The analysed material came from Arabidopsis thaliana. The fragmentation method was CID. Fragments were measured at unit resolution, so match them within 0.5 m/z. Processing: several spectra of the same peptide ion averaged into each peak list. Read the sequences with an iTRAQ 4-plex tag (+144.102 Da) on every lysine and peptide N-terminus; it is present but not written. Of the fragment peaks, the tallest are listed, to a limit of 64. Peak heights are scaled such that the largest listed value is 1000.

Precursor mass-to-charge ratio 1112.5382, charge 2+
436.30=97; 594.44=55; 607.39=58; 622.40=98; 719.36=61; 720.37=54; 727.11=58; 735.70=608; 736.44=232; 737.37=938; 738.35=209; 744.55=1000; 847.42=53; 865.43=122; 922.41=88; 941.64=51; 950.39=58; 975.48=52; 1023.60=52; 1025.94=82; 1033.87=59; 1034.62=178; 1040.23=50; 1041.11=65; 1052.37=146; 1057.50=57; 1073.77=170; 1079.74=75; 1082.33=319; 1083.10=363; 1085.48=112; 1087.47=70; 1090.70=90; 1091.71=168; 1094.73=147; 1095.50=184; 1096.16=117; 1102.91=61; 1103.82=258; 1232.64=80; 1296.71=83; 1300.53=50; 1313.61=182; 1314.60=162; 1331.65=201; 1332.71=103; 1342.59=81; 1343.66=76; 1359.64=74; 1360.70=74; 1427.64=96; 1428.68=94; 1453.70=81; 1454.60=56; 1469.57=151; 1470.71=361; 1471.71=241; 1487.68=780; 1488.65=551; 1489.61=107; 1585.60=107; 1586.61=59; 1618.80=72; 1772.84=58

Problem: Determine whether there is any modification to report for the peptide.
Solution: No, nothing to report.

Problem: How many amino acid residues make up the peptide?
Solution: Peptide length = 15 residues.

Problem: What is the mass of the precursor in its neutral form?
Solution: M = (m/z − 1.00728) × 2 = 2223.062 Da.

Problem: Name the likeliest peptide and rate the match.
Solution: YQWDQGYFQQEIYRR
How sure: 0.99
Next best: none

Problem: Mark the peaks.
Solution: 744.55 is y11++; 737.37 is b4; 1487.68 is y11; 1470.71 is b10-H2O or y11-NH3; 1103.82 is precursor-H2O++; 736.44 is y5; 738.35 is b4 M+1; 865.43 is b5; 1085.48 is b7; 622.40 is b3; 436.30 is b2; 922.41 is b6; 1342.59 is b9-H2O; 1232.64 is b8; 1360.70 is b9; 1359.64 is y10; 607.39 is y4; 1057.50 is a7; 594.44 is a3; 975.48 is y7-NH3

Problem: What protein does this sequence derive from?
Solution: Photosystem II CP47 reaction center protein (psbB, P56777), residues 273 to 287.

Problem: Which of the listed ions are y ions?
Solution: y4, y5, y10 and y11.